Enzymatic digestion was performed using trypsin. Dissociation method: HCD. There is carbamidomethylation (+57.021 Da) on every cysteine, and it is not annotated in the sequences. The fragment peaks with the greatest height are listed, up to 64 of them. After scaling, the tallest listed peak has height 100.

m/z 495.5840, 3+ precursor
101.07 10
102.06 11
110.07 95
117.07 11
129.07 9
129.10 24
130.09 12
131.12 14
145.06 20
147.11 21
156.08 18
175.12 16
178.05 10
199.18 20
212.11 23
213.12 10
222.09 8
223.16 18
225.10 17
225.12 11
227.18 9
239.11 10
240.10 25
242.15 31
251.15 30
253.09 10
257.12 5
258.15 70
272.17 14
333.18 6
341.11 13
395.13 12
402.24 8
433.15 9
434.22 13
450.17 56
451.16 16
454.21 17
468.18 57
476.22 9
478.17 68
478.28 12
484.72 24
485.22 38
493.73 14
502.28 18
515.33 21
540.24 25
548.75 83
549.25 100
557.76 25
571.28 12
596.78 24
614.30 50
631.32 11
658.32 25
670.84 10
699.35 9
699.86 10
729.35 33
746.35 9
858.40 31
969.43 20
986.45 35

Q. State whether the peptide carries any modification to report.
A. No, nothing to report.

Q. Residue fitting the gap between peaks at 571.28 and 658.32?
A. Observed difference: 87.04. Matching residue: serine (S). Residue mass: 87.03.

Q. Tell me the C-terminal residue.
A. Lysine, written K.

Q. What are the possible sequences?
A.
#1 SGLLQQEASHTGEK: 99%

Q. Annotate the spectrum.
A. 101.07 Q immonium, 102.06 E immonium, 110.07 H immonium, 117.07 a2, 129.10 y1-H2O, 130.09 y1-NH3, 145.06 b2, 147.11 y1, 199.18 LL-CO internal, 225.10 SH internal, 227.18 LL internal, 239.11 HT internal, 242.15 LQ internal, 257.12 QQ internal, 258.15 b3, 333.18 y3, 434.22 y4, 484.72 y9-H2O++, 485.22 y9-NH3++, 493.73 y9++, 548.75 y10-H2O++, 549.25 y10-NH3++, 557.76 y10++, 571.28 y5, 596.78 b12-NH3++, 614.30 y11++, 658.32 y6, 670.84 y12++, 699.35 y13++, 699.86 y13++ iso1, 729.35 y7, 858.40 y8, 969.43 y9-NH3, 986.45 y9

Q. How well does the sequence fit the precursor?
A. From the calculated m/z, 495.5828, an error of +2.3 ppm follows.

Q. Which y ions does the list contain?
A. y1, y3, y4, y5, y6, y7, y8, y9, y10, y11, y12 and y13.

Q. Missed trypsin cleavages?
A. None.